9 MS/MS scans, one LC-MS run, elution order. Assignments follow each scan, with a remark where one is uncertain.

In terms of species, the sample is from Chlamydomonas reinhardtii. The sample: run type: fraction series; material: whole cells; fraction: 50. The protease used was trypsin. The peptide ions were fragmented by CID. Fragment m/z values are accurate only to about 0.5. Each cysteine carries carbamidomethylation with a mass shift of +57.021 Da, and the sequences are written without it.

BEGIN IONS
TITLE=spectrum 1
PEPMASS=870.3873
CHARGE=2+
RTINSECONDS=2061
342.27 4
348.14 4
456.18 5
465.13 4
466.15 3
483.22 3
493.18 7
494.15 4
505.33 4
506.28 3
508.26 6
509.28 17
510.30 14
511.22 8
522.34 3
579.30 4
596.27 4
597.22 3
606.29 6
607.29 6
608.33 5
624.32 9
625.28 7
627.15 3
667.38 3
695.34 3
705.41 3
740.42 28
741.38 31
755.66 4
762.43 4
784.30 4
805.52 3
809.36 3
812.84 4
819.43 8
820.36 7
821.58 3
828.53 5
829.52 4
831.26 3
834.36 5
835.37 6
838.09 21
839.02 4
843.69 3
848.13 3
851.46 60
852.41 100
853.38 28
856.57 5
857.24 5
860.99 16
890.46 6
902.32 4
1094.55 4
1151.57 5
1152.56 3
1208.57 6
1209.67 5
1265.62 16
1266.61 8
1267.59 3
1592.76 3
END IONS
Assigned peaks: {"y6": 705.41, "y7": 762.43, "y8": 819.43, "y9": 890.46, "y11": 1094.55, "y12": 1151.57, "y13": 1208.57, "y14": 1265.62, "y19++": 812.84, "b20": 1592.76, "y14-H2O++": 624.32, "b7-H2O": 456.18, "b10-H2O": 627.15, "b12-H2O": 831.26, "b13-H2O": 902.32, "precursor-H2O++": 860.99, "y12 isotope": 1152.56, "y13 isotope": 1209.67, "y14 isotope": 1266.61}
Top hit: GGGGGGMGGGGM[+15.9949]AGGGTTWLK as its M+1 isotope - 99%
Cleavages seen: 10 of 20; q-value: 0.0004; Taxon: Chlamydomonas reinhardtii

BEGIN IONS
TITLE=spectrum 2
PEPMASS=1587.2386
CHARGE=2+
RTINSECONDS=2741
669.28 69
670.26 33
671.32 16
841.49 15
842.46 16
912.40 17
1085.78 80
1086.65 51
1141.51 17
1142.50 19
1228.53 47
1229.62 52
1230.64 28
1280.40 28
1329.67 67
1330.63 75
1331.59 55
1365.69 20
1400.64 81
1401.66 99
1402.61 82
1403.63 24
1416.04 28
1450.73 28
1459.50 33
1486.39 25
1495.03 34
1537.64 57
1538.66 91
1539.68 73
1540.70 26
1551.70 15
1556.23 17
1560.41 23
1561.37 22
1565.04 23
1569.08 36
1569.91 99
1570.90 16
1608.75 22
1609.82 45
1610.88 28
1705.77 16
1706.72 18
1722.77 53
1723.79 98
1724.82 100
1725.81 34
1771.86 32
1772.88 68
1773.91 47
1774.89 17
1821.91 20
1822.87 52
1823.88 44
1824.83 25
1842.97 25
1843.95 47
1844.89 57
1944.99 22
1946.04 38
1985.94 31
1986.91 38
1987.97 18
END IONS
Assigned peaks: {"y5": 669.28, "y8": 912.40, "y10": 1141.51, "y11": 1228.53, "y12": 1329.67, "y13": 1400.64, "y14": 1537.64, "y15": 1608.75, "y16": 1723.79, "y17": 1822.87, "y18": 1985.94, "y24++": 1280.40, "y28++": 1459.50, "y29++": 1495.03, "y30++": 1551.70, "b18": 1772.88, "b19": 1843.95, "b20": 1944.99, "y16-H2O": 1705.77, "b10-NH3": 842.46, "b10-H2O or y7": 841.49, "y5 isotope": 670.26, "y16 isotope": 1724.82, "b18 isotope": 1773.91, "y17 isotope": 1823.88, "b19 isotope": 1844.89, "y18 isotope": 1986.91}
Top hit: ALASTGLSASDVNYVN[+0.9840]AHATSTQAGDMAEYR as its M+1 isotope - 60%; alternatively ALASTGLSASDVN[+0.9840]YVNAHATSTQAGDMAEYR as its M+1 isotope - 20%; alternatively ALASTGLSASDVNYVNAHATSTQAGDMAEYR as its M+2 isotope - 10%
The 1 Da shift has two readings: isotope or deamidation.
Taxon: Chlamydomonas reinhardtii

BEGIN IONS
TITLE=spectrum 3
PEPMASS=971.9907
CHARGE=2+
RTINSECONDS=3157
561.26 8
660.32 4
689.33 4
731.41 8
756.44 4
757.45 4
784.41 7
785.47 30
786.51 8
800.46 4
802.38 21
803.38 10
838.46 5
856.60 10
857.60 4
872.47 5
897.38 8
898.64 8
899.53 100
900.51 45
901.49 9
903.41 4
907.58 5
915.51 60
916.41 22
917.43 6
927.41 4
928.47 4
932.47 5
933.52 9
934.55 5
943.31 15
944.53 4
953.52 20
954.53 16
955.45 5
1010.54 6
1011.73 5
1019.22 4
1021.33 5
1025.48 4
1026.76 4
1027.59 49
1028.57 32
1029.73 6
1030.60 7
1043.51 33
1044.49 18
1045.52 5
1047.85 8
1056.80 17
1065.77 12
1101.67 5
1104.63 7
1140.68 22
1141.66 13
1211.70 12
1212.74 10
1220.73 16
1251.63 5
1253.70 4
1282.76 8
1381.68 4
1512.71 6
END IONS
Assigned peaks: {"y5": 561.26, "y6": 689.33, "y8": 899.53, "y9": 1027.59, "y10": 1140.68, "y11": 1211.70, "y12": 1282.76, "b6": 660.32, "b7": 731.41, "b9": 915.51, "b10": 1043.51, "b12": 1253.70, "b13": 1381.68, "y7-NH3": 785.47, "y9-NH3": 1010.54, "b8-H2O": 784.41, "b9-H2O": 897.38, "b10-H2O": 1025.48, "b8 or y7": 802.38, "y7-NH3 isotope": 786.51, "y8 isotope": 900.51, "b9 isotope": 916.41, "y9 isotope": 1028.57, "b10 isotope": 1044.49, "y10 isotope": 1141.66, "y11 isotope": 1212.74}
Top hit: DLAACEAALQPLQSAVER as its M+1 isotope - 99%
Cleavages seen: 7 of 17; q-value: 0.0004; Taxon: Chlamydomonas reinhardtii

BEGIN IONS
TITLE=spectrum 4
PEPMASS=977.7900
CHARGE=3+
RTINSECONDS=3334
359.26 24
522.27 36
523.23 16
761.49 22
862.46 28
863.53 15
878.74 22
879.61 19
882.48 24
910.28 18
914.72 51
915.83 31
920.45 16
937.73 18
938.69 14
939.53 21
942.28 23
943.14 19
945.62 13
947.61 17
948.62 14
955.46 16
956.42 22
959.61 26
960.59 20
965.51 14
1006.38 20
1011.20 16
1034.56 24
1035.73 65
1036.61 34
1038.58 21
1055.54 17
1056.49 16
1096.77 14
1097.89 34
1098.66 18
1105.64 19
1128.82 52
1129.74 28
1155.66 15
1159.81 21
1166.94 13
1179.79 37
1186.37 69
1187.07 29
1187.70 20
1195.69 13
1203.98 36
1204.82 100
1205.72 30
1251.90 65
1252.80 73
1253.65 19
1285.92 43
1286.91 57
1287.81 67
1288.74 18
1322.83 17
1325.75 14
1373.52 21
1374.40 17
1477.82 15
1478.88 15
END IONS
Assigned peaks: {"y7": 939.53, "y15++": 914.72, "y17++": 1035.73, "y18++": 1128.82, "y19++": 1186.37, "y20++": 1251.90, "y21++": 1286.91, "y22++": 1322.83, "y23++": 1373.52, "b9-H2O": 955.46}
Top hit: ALTAAMDWLEANQM[+15.9949]AEVEEFEHHLK as its M+2 isotope - 80%; alternatively ALTAAMDWLEAN[+0.9840]QM[+15.9949]AEVEEFEHHLK as its M+1 isotope - 10%
The 1 Da shift has two readings: isotope or deamidation.

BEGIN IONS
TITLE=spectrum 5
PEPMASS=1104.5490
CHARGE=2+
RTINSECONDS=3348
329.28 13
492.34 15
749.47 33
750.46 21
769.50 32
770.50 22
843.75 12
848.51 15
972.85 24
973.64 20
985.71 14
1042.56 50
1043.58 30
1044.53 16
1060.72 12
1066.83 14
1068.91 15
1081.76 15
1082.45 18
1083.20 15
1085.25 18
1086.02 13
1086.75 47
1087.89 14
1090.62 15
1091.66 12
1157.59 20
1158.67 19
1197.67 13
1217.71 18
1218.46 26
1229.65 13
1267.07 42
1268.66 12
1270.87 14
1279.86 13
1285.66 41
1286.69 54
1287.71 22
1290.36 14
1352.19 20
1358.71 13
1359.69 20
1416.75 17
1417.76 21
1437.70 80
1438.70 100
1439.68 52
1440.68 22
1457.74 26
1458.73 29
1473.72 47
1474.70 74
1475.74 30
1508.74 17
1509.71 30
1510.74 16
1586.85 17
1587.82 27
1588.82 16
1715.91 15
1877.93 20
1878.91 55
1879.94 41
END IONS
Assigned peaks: {"y3": 329.28, "y4": 492.34, "y7": 749.47, "y8": 848.51, "y9": 985.71, "y10": 1042.56, "y11": 1157.59, "y13": 1285.66, "y14": 1416.75, "y15": 1473.72, "y16": 1586.85, "y19++": 972.85, "b13": 1358.71, "b14": 1457.74, "b18": 1877.93, "y13-NH3": 1268.66, "y7 isotope": 750.46, "y10 isotope": 1043.58, "b14 isotope": 1458.73}
Top hit: FDLMLLGMGADGHVGSLYPGR as its M+2 isotope - 99%
Cleavages seen: 12 of 20; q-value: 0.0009; Taxon: Chlamydomonas reinhardtii

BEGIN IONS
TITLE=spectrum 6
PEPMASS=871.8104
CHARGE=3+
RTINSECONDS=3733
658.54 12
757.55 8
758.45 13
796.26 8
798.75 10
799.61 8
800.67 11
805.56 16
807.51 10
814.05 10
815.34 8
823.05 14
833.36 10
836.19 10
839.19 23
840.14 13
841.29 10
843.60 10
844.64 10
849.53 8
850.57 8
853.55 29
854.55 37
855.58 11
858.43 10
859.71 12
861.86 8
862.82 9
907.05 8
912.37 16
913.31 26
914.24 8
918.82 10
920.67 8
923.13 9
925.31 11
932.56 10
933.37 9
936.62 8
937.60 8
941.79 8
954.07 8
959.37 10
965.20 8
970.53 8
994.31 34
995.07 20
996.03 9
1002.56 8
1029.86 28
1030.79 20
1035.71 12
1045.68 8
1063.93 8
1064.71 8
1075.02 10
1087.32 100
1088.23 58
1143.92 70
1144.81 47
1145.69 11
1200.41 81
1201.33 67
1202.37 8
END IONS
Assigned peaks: {"y8": 932.56, "y11++": 658.54, "y13++": 757.55, "y14++": 839.19, "y16++": 994.31, "y17++": 1029.86, "y18++": 1087.32, "y19++": 1143.92, "y20++": 1200.41}
Top hit: VLLLDAYFYVVVFHGTTIAQWR as its M+2 isotope - 80%

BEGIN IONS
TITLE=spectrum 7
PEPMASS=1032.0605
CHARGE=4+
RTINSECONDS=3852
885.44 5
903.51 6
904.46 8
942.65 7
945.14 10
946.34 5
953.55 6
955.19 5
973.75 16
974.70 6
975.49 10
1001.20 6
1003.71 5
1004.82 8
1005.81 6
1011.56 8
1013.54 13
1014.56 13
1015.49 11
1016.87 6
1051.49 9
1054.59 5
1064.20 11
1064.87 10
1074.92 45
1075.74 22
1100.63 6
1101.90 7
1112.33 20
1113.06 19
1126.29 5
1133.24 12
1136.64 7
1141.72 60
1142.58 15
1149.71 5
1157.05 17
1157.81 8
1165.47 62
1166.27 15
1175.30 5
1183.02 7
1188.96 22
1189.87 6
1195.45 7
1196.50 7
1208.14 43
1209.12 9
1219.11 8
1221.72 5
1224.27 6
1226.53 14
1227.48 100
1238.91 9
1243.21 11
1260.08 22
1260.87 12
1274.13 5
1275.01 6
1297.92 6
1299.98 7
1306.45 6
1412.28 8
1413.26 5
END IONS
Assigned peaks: {"y19++": 1064.20, "y22++": 1238.91, "y24+++": 904.46, "y31+++": 1141.72, "y33+++": 1188.96, "y34+++": 1208.14, "b10": 903.51, "b25++": 1219.11, "b10-H2O": 885.44, "y29+++ or b22-H2O++": 1074.92}
Top hit: SFLVGGAASLADLVIYALVHPAAVTFPAAQTLHFCNLLR as its M+1 isotope - 65%

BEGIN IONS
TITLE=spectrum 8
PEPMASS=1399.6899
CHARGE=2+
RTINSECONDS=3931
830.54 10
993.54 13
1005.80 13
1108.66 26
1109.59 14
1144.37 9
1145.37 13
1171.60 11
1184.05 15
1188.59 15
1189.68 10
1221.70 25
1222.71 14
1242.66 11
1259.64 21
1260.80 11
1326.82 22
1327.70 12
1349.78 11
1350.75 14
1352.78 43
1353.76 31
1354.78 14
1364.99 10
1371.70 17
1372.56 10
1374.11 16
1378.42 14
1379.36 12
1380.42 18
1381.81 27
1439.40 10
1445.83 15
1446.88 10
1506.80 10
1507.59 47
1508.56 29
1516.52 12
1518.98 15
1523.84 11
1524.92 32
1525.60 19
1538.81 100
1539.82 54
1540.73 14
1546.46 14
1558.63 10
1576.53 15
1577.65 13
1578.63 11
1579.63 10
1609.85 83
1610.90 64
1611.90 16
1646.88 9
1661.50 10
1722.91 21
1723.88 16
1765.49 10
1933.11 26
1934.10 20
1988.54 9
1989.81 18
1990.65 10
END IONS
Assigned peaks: {"y8": 830.54, "y9": 993.54, "y10": 1108.66, "y11": 1221.70, "y12": 1352.78, "y13": 1538.81, "y14": 1609.85, "y15": 1722.91, "y17": 1933.11, "b10": 1188.59, "b11": 1259.64, "b12": 1445.83, "b10-NH3": 1171.60, "b11-NH3": 1242.66, "y10 isotope": 1109.59, "b10 isotope": 1189.68, "y11 isotope": 1222.71, "b11 isotope": 1260.80, "y12 isotope": 1353.76, "b12 isotope": 1446.88, "y13 isotope": 1539.82, "y14 isotope": 1610.90, "y15 isotope": 1723.88, "y17 isotope": 1934.10}
Top hit: EFMDLDNPLLAWMLDYDAVSAVIR as its M+1 isotope - 90%
Cleavages seen: 9 of 23; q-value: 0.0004; Taxon: Chlamydomonas reinhardtii

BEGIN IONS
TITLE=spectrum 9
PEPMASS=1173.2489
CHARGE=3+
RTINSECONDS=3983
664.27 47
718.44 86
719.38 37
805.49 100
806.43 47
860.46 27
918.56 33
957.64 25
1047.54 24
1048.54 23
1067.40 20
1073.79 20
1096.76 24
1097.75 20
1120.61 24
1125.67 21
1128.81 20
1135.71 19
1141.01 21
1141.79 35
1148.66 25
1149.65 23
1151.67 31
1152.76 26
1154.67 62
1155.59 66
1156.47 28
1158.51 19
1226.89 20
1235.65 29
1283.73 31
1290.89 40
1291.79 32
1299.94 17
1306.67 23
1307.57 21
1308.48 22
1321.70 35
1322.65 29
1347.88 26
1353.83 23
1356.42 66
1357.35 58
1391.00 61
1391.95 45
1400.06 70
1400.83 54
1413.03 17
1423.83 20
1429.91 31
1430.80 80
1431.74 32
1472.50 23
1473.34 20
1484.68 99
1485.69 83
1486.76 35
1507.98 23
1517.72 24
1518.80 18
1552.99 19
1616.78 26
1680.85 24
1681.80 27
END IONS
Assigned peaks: {"y6": 718.44, "y7": 805.49, "y8": 918.56, "y9": 1047.54, "y10": 1148.66, "y11": 1235.65, "y12": 1306.67, "y25++": 1429.91, "b11": 1125.67, "b14": 1423.83, "b21++": 1141.01, "b24++": 1299.94, "b25++": 1356.42, "b26++": 1400.06, "b24-H2O++": 1290.89, "b26-H2O++": 1391.00, "y19++ or b20-H2O++": 1096.76, "y6 isotope": 719.38, "y7 isotope": 806.43, "y10 isotope": 1149.65, "y12 isotope": 1307.57}
Top hit: DALLGSTPELQAQVAEWLTWASTELSPLMDDK as its M+2 isotope - 90%
Cleavages seen: 10 of 31; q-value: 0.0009; Taxon: Chlamydomonas reinhardtii